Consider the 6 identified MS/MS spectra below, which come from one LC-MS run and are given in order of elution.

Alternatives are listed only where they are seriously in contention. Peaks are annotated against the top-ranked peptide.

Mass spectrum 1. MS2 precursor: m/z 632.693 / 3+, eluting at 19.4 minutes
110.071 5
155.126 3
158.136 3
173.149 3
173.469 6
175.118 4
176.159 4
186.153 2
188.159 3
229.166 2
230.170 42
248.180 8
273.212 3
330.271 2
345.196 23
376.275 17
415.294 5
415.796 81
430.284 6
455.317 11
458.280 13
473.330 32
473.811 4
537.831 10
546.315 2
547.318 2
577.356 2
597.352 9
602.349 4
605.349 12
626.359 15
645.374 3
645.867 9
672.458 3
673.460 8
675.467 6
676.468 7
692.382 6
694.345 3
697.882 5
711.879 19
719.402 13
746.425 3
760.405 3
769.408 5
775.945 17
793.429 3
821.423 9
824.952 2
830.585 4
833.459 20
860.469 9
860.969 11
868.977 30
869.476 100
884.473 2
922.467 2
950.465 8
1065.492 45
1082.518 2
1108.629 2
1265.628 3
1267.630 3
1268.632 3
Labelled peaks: 376.275 (y1); 473.330 (y2); 830.585 (y3); 415.796 (y3 2+); 537.831 (y5 2+); 602.349 (y6 2+); 645.867 (y7 2+); 719.402 (y8 2+); 775.945 (y9 2+); 345.196 (b1); 458.280 (b2); 605.349 (b3); 692.382 (b4); 821.423 (b5); 950.465 (b6); 1065.492 (b7); 711.879 (b8 2+); 760.405 (b9 2+); 455.317 (y2-H2O); 430.284 (a2); 577.356 (a3); 793.429 (a5); 922.467 (a6); 626.359 (parent-H2O 3+); 230.170 (intact tag)
Proposed sequence: (tmt)-DLFSEEDK(tmt)PK(tmt) at M+1, probability 0.99
PTMs: a TMT 6/10/11-plex tag on the N-terminus, a TMT 6/10/11-plex tag on K8 and a TMT 6/10/11-plex tag on K10
Explained intensity: 58%
Taxon: Chaetomium thermophilum

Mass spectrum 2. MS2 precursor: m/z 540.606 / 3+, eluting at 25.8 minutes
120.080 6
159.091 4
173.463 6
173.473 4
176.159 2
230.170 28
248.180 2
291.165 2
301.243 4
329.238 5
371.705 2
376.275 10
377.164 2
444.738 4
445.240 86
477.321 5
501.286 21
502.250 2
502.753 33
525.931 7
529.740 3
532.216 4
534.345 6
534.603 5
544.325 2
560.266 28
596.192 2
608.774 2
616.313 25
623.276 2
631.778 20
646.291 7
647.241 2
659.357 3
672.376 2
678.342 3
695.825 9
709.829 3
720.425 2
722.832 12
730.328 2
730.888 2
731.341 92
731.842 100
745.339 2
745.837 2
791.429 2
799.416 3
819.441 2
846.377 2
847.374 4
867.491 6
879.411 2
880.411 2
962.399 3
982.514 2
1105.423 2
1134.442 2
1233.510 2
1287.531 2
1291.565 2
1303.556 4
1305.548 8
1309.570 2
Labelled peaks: 376.275 (y1); 477.321 (y2); 534.345 (y3); 720.425 (y4); 867.491 (y5); 502.753 (y6 2+); 560.266 (y7 2+); 1291.565 (y9); 646.291 (y9 2+); 329.238 (b1); 501.286 (b3); 616.313 (b4); 608.774 (y8-H2O 2+); 301.243 (a1); 534.603 (parent-H2O 3+); 120.080 (F immonium); 159.091 (W immonium); 230.170 (intact tag)
Proposed sequence: (tmt)-VGDDDFWGTK(tmt) plus a sodium ion in place of a proton (+21.982 Da), site not determined, probability 0.90
Taxon: Chaetomium thermophilum

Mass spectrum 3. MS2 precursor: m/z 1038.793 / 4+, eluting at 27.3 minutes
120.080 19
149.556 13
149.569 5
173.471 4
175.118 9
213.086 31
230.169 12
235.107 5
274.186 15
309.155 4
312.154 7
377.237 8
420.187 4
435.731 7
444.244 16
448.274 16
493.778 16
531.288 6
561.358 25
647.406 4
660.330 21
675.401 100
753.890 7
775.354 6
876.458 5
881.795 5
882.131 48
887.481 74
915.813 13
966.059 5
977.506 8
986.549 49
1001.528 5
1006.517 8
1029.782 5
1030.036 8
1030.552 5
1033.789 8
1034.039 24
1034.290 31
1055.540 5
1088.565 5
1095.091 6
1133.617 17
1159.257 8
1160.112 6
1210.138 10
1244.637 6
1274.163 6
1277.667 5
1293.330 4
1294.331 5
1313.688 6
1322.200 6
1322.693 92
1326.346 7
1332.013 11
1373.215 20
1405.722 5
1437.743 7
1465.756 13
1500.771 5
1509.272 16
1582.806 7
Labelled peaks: 175.118 (y1); 274.186 (y2); 531.288 (y4); 660.330 (y5); 775.354 (y6); 966.059 (y12 2+); 1095.091 (y14 2+); 1210.138 (y16 2+); 1274.163 (y17 2+); 1322.693 (y18 2+); 882.131 (y18 3+); 1373.215 (y19 2+); 915.813 (y19 3+); 1465.756 (y21 2+); 977.506 (y21 3+); 1509.272 (y22 2+); 1006.517 (y22 3+); 1582.806 (y23 2+); 1055.540 (y23 3+); 1088.565 (y24 3+); 1159.257 (y26 3+); 377.237 (b1); 448.274 (b2); 561.358 (b3); 675.401 (b4); 887.481 (b6); 986.549 (b7); 1133.617 (b8); 1277.667 (b10); 1405.722 (b11); 1313.688 (y18-H2O 2+); 1500.771 (b23-H2O 2+); 647.406 (a4); 1033.789 (parent-H2O 4+); 1034.039 (parent-NH3 4+); 213.086 (internal PD); 235.107 (internal FS); 312.154 (internal PDV); 420.187 (internal FSGQ); 120.080 (F immonium); 230.169 (intact tag); 1034.290 (parent-NH3 4+ isotope)
Proposed sequence: (tmt)-FALNPDVFSGQTPQTEEEK(tmt)EQLAK(tmt)DEQEVR at M+2, probability 0.99
PTMs: a TMT 6/10/11-plex tag on the N-terminus, a TMT 6/10/11-plex tag on K19 and a TMT 6/10/11-plex tag on K24
Explained intensity: 83%
Taxon: Chaetomium thermophilum

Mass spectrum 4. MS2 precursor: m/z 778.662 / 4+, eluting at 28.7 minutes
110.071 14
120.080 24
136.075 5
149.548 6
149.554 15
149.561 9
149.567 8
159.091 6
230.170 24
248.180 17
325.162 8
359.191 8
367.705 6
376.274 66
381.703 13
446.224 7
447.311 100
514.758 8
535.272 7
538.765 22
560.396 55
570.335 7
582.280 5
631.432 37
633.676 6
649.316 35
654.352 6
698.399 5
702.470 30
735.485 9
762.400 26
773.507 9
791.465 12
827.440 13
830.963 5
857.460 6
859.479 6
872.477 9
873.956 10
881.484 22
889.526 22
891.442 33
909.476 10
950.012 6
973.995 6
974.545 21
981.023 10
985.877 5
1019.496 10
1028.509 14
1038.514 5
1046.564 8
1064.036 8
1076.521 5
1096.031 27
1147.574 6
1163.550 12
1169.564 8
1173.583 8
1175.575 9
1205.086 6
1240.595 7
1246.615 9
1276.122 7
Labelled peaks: 376.274 (y1); 447.311 (y2); 560.396 (y3); 631.432 (y4); 702.470 (y5); 773.507 (y6); 974.545 (y14 2+); 1046.564 (y16 2+); 535.272 (b3); 649.316 (b4); 762.400 (b5); 891.442 (b6); 1019.496 (b7); 1076.521 (b8); 1163.550 (b9); 873.956 (b12 2+); 909.476 (b13 2+); 973.995 (b14 2+); 1038.514 (b15 2+); 1096.031 (b16 2+); 1169.564 (b17 2+); 1205.086 (b18 2+); 1240.595 (b19 2+); 1276.122 (b20 2+); 698.399 (b5-CH4SO); 827.440 (b6-CH4SO); 120.080 (F immonium); 230.170 (intact tag)
Proposed sequence: (tmt)-ASM(ox)NLEQGSPEK(tmt)AEEDFAAALAK(tmt) at M+1, probability 0.99
PTMs: a TMT 6/10/11-plex tag on the N-terminus, oxidation on M3, a TMT 6/10/11-plex tag on K12 and a TMT 6/10/11-plex tag on K23
Explained intensity: 64%
Taxon: Chaetomium thermophilum

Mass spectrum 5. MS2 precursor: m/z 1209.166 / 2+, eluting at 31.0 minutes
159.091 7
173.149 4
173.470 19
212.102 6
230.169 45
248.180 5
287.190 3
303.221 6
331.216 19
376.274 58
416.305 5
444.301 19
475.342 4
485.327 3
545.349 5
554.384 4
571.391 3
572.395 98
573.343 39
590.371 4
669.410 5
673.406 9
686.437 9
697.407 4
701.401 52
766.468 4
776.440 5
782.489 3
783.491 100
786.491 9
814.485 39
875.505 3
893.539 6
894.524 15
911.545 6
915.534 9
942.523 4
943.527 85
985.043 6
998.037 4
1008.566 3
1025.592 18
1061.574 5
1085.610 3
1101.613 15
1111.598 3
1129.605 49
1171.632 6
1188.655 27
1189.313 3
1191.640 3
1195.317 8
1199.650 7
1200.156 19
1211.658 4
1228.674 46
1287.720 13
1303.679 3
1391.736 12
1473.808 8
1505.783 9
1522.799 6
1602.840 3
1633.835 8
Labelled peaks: 376.274 (y1); 475.342 (y2); 572.395 (y3); 686.437 (y4); 783.491 (y5); 911.545 (y6); 1025.592 (y7); 1188.655 (y8); 1287.720 (y9); 1473.808 (y10); 1602.840 (y11); 331.216 (b1); 444.301 (b2); 573.343 (b3); 701.401 (b4); 814.485 (b5); 943.527 (b6); 1129.605 (b7); 1228.674 (b8); 1391.736 (b9); 1505.783 (b10); 1633.835 (b11); 554.384 (y3-H2O); 669.410 (y4-NH3); 766.468 (y5-NH3); 894.524 (y6-NH3); 1008.566 (y7-NH3); 1171.632 (y8-NH3); 1111.598 (b7-H2O); 1211.658 (b8-NH3); 303.221 (a1); 416.305 (a2); 545.349 (a3); 673.406 (a4); 786.491 (a5); 915.534 (a6); 1101.613 (a7); 1199.650 (parent-H2O 2+); 1200.156 (parent-NH3 2+); 212.102 (internal PN); 159.091 (W immonium); 230.169 (intact tag)
Proposed sequence: (tmt)-TLEQLEWVYNQPNPVK(tmt) at M+1, probability 0.99
PTMs: a TMT 6/10/11-plex tag on the N-terminus and a TMT 6/10/11-plex tag on K16
Explained intensity: 89%
Taxon: Chaetomium thermophilum

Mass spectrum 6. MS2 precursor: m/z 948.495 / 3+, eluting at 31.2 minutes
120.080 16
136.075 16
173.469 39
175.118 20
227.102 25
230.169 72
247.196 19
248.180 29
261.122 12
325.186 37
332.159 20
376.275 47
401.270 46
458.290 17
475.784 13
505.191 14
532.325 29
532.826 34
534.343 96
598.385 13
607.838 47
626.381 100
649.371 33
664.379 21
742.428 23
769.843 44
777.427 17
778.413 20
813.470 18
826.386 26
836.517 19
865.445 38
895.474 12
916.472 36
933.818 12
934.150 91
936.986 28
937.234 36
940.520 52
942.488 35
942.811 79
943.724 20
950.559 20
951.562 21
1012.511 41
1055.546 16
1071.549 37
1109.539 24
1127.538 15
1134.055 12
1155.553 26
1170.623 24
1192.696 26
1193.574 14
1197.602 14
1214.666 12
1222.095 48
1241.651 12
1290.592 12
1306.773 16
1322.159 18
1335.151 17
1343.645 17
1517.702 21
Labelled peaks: 175.118 (y1); 940.520 (y9); 1055.546 (y10); 1241.651 (y12); 742.428 (b6); 813.470 (b7); 1071.549 (b9); 1170.623 (b10); 136.075 (Y immonium); 230.169 (intact tag)
Proposed sequence: (tmt)-DVAGGLAEEVPYAVSVDPNVAIEAAR at M+2, probability 0.90
PTMs: a TMT 6/10/11-plex tag on the N-terminus
Explained intensity: 15%
Taxon: Chaetomium thermophilum

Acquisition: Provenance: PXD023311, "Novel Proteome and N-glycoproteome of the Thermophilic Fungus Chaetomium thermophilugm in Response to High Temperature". The sample was sourced from Thermochaetoides thermophila. The sample: strain: CGMCC 3.17990; material: mycelium; medium: CCM medium; time: 3 days growth; temperature: 30, 50 and 55 °C mixed in one TMT set; fraction: 10. Peptides were generated by digestion with trypsin. These are HCD spectra acquired on Q Exactive Plus.